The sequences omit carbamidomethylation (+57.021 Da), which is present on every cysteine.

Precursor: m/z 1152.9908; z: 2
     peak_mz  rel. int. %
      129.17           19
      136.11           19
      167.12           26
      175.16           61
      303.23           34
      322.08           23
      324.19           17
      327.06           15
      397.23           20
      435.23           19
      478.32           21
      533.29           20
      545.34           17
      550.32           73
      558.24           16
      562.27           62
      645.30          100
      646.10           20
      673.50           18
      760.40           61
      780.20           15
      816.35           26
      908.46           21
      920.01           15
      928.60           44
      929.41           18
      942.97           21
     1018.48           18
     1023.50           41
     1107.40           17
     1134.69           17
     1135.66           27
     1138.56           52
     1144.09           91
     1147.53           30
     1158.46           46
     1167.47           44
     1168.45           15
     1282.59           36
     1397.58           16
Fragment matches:
mz,ion
175.16,y1+ +R
322.08,y2+ +F
558.24,y4+ +HV
645.30,y5+ +S
760.40,y6+ +D
1167.47,y9+ +YED
1282.59,y10+ +D
1397.58,y11+ +D
435.23,b3+ +YRD
550.32,b4+ +D
908.46,b7+ +MVK
1023.50,b8+ +D
1138.56,b9+ +D
942.97,b15++
303.23,b2-NH3+
533.29,b4-NH3+
1144.09,precursor-H2O++
646.10,y5+ 13C
1168.45,y9+ 13C
Proposed peptides:
- YRDDMVKDDYEDDSHVFR: 99%
Chemical formula: C98H141N27O36S | Mass error: -3.6 ppm | Explained intensity: 60% | Cleavages seen: 11 of 17 | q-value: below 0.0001 | Measured neutral mass: 2303.967 Da | Order not fixed by the main ion series: Y1-D3, M5-K7, Y10-D12

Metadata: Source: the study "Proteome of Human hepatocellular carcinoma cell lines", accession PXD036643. Material from Homo sapiens was analysed. Proteomic profiling of nine commonly used hepatocellular carcinoma cell lines, with each cell line's digest fractionated by high-pH reversed-phase chromatography into six fractions and analysed by data-dependent LC-MS/MS. The aim is a proteome overview of the cell lines and a spectral library for DIA quantification. The runs here are the six fractions of one replicate of the HCCLM3 cell line. Sample details: run type: fraction series; strain: HCCLM3; material: cultured cells; health: hepatocellular carcinoma; medium: DMEM with 10% fetal bovine serum; extract: whole-cell lysate tryptic peptides, high-pH reversed-phase fractionated; fraction: 1. The digesting enzyme was trypsin. MS/MS on Q Exactive HF, fragmentation by HCD. MS2 resolution: low (0.5 m/z tolerance).